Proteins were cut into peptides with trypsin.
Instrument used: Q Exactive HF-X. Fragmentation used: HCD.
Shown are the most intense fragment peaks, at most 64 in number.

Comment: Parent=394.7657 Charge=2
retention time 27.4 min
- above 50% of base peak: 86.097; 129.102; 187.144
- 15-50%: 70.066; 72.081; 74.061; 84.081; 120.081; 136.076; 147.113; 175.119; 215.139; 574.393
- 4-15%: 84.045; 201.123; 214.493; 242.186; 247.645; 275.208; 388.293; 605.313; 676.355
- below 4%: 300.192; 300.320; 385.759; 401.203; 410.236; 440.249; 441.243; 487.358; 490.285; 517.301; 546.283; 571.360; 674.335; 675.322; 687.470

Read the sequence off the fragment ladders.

Precursor m/z 394.7657 at 2+ works out to 787.517 Da neutral mass.

The y series goes from the C-terminus, and its starting value is water plus a proton (19.018):
y1 147.113: +128.095 = K
y2 275.208: +128.095 = K
y3 388.293: +113.085 = L/I
y4 487.358: +99.065 = V
y5 574.393: +87.035 = S
MH+ - last y ion: 214.13 = a gap consistent with L/I + T

What the steps support is [214.13]SVLKK; they leave the rest open. Each L may be isoleucine.

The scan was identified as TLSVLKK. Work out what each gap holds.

Gap 214.13 -> TL (214.132)
Its calculated mass is 787.517 Da, and the precursor gives 787.517.

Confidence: high, 99%
Annotated peaks: 147.113 y1 | 275.208 y2 | 388.293 y3 | 487.358 y4 | 574.393 y5 | 215.139 b2 | 129.102 y1-H2O | 74.061 a1 | 187.144 a2 | 385.759 p-H2O(2+) | 201.123 int(LS) | 242.186 int(LK) | 300.192 int(LSV) | 72.081 immonium V | 84.081 immonium K-NH3 | 86.097 immonium L/I